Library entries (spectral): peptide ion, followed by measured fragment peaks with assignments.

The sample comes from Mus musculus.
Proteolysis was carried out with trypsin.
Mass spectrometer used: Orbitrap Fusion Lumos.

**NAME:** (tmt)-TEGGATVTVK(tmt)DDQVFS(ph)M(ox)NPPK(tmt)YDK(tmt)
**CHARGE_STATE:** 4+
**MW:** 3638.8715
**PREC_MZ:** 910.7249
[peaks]
[110.071,504]
[173.149,564]
[178.328,1201]
[230.170,4629] = whole tag
[248.181,1549]
[376.276,2375] = y1
[554.843,394] = y5(2+)
[591.578,422]
[602.865,647]
[603.369,5898] = y6(2+)
[643.387,414]
[645.339,435] = b5
[654.366,533] = y3
[660.390,726] = y7(2+)
[701.913,963] = b10(2+)
[736.395,440]
[746.391,464] = b6
[759.434,677] = b11(2+)
[816.946,2710] = b12(2+)
[841.954,467] = y10-H3PO4(2+)
[845.454,737] = b7
[859.360,396]
[859.477,492]
[865.978,1840]
[866.226,970]
[869.732,458]
[869.980,911]
[870.231,6665]
[870.481,10000]
[874.733,1082]
[877.817,681]
[878.146,1740]
[880.976,1039] = b13(2+)
[881.728,428]
[881.975,1372]
[882.242,450]
[885.978,580]
[886.231,5317] = parent-H3PO4(4+)
[886.481,7207] = parent-H3PO4(4+) 13C
[890.984,1191]
[894.727,1570] = parent-CH4SO(4+)
[894.979,884] = parent-CH4SO(4+) 13C
[901.960,402]
[906.472,940] = parent-NH3(4+)
[916.515,663]
[930.505,1200] = b14(2+)
[981.022,421]
[1028.223,447]
[1035.217,1027]
[1038.556,1582] = b16-H3PO4(2+)
[1049.907,448]
[1056.227,450]
[1098.911,546]
[1102.594,484]
[1107.594,2213]
[1108.684,744] = y5
[1110.085,578]
[1128.931,1008]
[1137.594,905]
[1149.444,429]
[1169.092,551] = b18-H3PO4(2+)
[1204.206,471]
[1205.728,987] = y6
[1472.731,419]
Conf.: 0.99

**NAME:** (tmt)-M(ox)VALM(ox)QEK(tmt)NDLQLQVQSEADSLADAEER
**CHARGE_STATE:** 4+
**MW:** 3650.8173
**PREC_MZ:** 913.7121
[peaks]
[101.071,1414] = imm(Q)
[175.118,2322] = y1
[183.112,746]
[198.087,760]
[228.134,1385] = int. QV
[230.170,1666] = whole tag
[242.149,2637] = int. LQ
[274.159,846]
[304.161,3894] = y2
[376.275,801]
[377.205,1060] = b1
[404.218,1803]
[433.204,982] = y3
[476.273,1290] = b2
[483.312,806] = b3-CH4SO
[504.241,7144] = y4
[547.311,2659] = b3
[550.958,1370]
[587.335,898] = int. K(tmt)ND
[596.396,1011] = b4-CH4SO
[619.268,2991] = y5
[660.395,4258] = b4
[669.033,739]
[669.368,1217]
[679.399,959]
[690.305,6665] = y6
[711.398,1530] = b8(2+)
[711.900,1853] = b8(2+) 13C
[761.935,2161]
[768.419,869] = b9(2+)
[793.934,3909]
[794.435,4197]
[803.389,2544] = y7
[807.430,1465] = b5
[818.477,914]
[825.933,5010] = b10(2+)
[850.475,2032]
[882.476,2136] = b11(2+)
[882.978,3406] = b11(2+) 13C
[890.420,7217] = y8
[900.507,1006]
[933.008,955]
[939.549,1014]
[946.504,6646] = b12(2+)
[947.005,10000] = b12(2+) 13C
[971.047,2178]
[971.548,3572]
[980.062,955]
[1003.053,2524] = b13(2+)
[1003.553,3921] = b13(2+) 13C
[1005.447,4951] = y9
[1021.579,981]
[1035.077,2546]
[1035.578,4795]
[1067.075,2568] = b14(2+)
[1067.576,4292] = b14(2+) 13C
[1076.484,5308] = y10
[1085.112,1505]
[1117.113,1821]
[1205.526,1982] = y11
[1292.559,4106] = y12
[1403.595,1552] = y13-NH3
[1420.618,1231] = y13
[1520.685,849]
Conf.: 0.99

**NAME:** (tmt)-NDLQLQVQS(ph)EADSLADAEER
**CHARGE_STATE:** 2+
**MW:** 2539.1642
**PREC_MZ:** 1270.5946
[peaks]
[102.055,1049] = imm(E)
[138.055,1366]
[175.119,3311] = y1
[178.324,2966]
[199.071,1362]
[199.107,630]
[201.087,661] = int. EA
[204.086,987]
[213.087,972]
[227.066,2646]
[227.103,1235]
[230.170,5244] = whole tag
[231.097,1056] = int. EE-CO
[240.097,759]
[241.082,2830] = int. EE-H2O
[246.156,2527]
[258.108,1203] = int. ADA
[259.092,2524] = int. EE
[301.243,688]
[304.161,2898] = y2
[316.218,621] = a1
[344.213,1740] = b1
[352.114,997]
[356.109,2223]
[356.145,623]
[369.141,614]
[370.124,1720]
[376.275,1339]
[387.151,1003] = int. ADAE
[388.135,1034]
[433.204,628] = y3
[459.240,10000] = b2
[473.329,1230]
[485.151,1711]
[504.241,7246] = y4
[568.189,1851]
[572.324,2766] = b3
[589.350,790]
[619.268,933] = y5
[672.387,1393] = a4
[691.398,1056]
[697.231,1080]
[700.383,6001] = b4
[762.434,1497]
[785.472,1177] = a5
[803.390,657] = y7
[813.466,2356] = b5
[825.376,768]
[830.492,726]
[833.472,980]
[872.412,626] = y8-H2O
[890.421,3896] = y8
[913.529,657] = a6
[941.525,4194] = b6
[946.414,820]
[954.418,1090]
[1005.449,737] = y9
[1040.594,1671] = b7
[1076.485,925] = y10
[1169.653,651]
[1213.095,1267]
[1222.102,4319]
[1231.106,1808]
[1275.552,621]
Conf.: 0.99